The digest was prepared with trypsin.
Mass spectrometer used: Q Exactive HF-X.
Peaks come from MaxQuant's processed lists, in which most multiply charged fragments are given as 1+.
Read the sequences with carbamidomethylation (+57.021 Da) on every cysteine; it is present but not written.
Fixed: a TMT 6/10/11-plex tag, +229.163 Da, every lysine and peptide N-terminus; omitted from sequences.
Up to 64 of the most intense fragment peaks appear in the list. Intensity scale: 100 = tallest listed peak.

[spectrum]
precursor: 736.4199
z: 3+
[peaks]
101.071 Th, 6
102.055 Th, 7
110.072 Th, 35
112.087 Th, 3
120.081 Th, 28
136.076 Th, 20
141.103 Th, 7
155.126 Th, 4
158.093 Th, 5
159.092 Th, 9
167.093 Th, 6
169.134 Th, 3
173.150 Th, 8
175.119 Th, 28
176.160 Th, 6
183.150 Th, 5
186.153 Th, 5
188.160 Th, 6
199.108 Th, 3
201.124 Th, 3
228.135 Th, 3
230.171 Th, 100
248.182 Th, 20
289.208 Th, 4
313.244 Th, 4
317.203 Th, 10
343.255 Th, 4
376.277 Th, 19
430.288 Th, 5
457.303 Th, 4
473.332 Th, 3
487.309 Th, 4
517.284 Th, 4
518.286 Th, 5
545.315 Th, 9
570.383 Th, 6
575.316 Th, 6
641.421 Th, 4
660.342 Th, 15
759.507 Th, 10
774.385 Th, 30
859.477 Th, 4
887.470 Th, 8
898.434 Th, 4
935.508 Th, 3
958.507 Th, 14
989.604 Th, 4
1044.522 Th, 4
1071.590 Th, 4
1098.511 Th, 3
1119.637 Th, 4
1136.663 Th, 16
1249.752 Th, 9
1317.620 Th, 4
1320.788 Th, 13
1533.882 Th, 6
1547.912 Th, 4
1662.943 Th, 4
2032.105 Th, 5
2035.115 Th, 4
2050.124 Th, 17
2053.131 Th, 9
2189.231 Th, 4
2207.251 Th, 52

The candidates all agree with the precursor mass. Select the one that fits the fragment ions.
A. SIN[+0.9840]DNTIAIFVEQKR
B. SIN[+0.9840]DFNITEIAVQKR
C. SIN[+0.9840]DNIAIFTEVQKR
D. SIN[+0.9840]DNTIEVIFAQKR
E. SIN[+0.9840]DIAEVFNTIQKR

SIN[+0.9840]DNIAIFTEVQKR, candidate C.

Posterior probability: 99%
Ions assigned:
* 175.119 = y1
* 759.507 = y4
* 989.604 = y6
* 1136.663 = y7
* 1249.752 = y8
* 1320.788 = y9
* 1547.912 = y11
* 1662.943 = y12
* 317.203 = b1
* 430.288 = b2
* 545.315 = b3
* 660.342 = b4
* 774.385 = b5
* 887.470 = b6
* 958.507 = b7
* 1071.590 = b8
* 158.093 = y1-NH3
* 1119.637 = y7-NH3
* 289.208 = a1
* 859.477 = a6
* 2207.251 = p
* 101.071 = Imm-Q
* 102.055 = Imm-E
* 112.087 = Imm-R-NH3
* 120.081 = Imm-F
* 230.171 = tag ion